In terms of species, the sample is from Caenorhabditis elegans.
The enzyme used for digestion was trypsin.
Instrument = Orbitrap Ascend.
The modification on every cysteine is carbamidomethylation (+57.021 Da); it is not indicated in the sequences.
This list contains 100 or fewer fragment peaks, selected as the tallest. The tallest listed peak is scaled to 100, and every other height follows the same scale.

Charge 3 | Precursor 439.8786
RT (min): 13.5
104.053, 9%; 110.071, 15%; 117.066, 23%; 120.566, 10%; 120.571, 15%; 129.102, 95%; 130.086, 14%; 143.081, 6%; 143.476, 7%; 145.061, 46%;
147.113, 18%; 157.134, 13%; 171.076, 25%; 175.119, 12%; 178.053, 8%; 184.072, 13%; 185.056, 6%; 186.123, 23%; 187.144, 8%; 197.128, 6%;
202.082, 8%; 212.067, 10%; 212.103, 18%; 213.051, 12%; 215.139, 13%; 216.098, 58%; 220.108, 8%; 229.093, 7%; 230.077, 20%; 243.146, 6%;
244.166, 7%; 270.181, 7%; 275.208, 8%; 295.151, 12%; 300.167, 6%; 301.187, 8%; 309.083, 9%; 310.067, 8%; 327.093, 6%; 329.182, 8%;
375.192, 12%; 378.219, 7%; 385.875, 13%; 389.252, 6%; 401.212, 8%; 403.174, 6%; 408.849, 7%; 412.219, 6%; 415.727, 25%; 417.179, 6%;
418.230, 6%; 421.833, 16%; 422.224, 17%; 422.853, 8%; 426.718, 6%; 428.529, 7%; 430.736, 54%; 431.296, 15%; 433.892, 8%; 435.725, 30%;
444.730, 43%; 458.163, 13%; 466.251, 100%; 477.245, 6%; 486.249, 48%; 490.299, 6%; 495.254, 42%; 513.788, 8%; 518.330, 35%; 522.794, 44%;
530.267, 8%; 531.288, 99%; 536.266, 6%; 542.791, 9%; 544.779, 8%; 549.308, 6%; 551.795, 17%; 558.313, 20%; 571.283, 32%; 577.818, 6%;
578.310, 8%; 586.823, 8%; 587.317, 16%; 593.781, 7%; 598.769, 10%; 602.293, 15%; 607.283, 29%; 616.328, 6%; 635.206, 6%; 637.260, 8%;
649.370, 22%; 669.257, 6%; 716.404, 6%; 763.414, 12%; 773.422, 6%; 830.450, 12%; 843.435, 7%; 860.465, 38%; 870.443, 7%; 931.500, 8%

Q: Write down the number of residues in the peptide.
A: A total of 12 residues.

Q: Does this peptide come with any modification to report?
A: No modifications to list.

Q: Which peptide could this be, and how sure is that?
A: NDNNPNMSGVKK
Assignment confidence: 99%

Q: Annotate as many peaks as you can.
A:
104.053	imm(M)
129.102	y_1-18
130.086	y_1-17
147.113	y_1
202.082	a_2
212.067	b_2-18
213.051	b_2-17
230.077	b_2
275.208	y_2
327.093	b_3-17
422.224	y_8-17^2+
430.736	y_8^2+
431.296	y_4
458.163	b_4
518.330	y_5
536.266	y_10-17^2+
544.779	y_10^2+
593.781	y_11-17^2+
602.293	y_11^2+
649.370	y_6
669.257	b_6
763.414	y_7
843.435	y_8-17
860.465	y_8